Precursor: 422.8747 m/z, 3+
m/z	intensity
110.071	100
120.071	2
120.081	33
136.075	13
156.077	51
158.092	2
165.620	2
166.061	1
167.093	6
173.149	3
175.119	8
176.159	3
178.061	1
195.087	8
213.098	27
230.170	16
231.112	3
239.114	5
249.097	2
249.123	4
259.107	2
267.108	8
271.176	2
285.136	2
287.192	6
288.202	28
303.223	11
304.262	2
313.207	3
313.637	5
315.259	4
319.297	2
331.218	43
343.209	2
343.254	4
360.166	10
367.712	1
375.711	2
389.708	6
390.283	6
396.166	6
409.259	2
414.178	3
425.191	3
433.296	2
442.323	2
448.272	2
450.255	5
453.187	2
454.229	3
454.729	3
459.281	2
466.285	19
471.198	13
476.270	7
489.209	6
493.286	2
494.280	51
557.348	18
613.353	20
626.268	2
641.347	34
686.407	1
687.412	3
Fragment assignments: 156.08 (y1 +H); 213.10 (y2 +G); 360.17 (y3 +F); 489.21 (y4 +E); 626.27 (y5 +H); 313.64 (y5(2+)); 331.22 (b1 +[+229.1629]-T); 494.28 (b2 +Y); 641.35 (b3 +F); 389.71 (b4(2+) +H); 454.23 (b5(2+) +E); 195.09 (y2-18); 471.20 (y4-18); 476.27 (b2-18); 303.22 (a1); 466.29 (a2); 613.35 (a3); 239.11 (int. HE-28); 249.10 (int. HE-18); 267.11 (int. HE); 285.14 (int. FH); 396.17 (int. FHE-18); 414.18 (int. FHE); 110.07 (immonium H); 120.08 (immonium F); 136.08 (immonium Y); 230.17 (cleaved tag); 454.73 (b5(2+) M+1)
Hits:
1. [+229.1629]-TYFHEFGH: almost certain
PTMs: a TMT 6/10/11-plex tag on the N-terminus | Formula: C58[13C]4H80N13[15N]O15 | Calculated monoisotopic mass: 1265.6032 Da | Mass error: -0.7 ppm | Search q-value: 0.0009 | Order not fixed by the main ion series: none

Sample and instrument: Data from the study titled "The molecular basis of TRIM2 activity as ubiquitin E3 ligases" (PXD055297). The study covers Homo sapiens and Mus musculus. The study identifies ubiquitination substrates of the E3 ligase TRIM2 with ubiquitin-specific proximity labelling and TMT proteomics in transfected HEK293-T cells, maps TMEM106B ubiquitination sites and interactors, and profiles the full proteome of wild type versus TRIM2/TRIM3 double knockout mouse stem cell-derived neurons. The sample: method: TMT isobaric labelling, high pH reversed-phase fractionation, nanoLC-MS/MS DDA; fraction: fraction 11. Cleaved with trypsin. The data were collected using HCD fragmentation.